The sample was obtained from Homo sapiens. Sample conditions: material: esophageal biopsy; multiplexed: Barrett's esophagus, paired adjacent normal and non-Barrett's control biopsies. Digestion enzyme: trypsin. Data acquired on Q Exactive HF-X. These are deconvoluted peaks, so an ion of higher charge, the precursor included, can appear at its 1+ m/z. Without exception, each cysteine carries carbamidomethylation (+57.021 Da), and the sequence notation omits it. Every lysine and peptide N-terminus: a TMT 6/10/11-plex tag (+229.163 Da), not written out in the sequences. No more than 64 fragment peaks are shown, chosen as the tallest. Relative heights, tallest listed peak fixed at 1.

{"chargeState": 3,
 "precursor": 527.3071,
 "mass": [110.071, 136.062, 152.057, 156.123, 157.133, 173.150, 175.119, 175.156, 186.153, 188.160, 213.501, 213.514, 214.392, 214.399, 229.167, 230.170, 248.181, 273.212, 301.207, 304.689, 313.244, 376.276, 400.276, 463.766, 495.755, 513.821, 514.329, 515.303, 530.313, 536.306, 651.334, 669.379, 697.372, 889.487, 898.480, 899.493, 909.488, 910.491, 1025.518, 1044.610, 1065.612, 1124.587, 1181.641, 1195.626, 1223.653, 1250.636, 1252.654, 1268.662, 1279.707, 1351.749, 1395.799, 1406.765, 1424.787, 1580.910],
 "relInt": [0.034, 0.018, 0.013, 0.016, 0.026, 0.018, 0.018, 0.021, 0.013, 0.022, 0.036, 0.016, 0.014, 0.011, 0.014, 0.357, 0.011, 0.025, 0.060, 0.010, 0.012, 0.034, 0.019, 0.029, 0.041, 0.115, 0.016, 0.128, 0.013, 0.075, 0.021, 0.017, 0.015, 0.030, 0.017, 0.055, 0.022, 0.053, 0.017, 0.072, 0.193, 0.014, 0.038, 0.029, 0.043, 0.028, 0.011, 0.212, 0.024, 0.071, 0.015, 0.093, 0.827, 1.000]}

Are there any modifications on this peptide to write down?
No, there is none to report.

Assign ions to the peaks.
{"y1 +K": 376.276, "y2 +C": 536.306, "y3 +D": 651.334, "y5 +GK": 1065.612, "y7 +VD": 1279.707, "b1 +A": 301.207, "b2 +V": 400.276, "b3 +D": 515.303, "b6 +GKD": 1044.610, "a1": 273.212, "intact tag": 230.170}

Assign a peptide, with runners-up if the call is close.
AVDGKDCK (0.99)

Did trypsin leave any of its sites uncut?
Yes: after K5 (1 in all).

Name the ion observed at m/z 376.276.
It is y1 at m/z 376.276: the last residue (K), charge 1+.

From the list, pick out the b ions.
b1, b2, b3 and b6.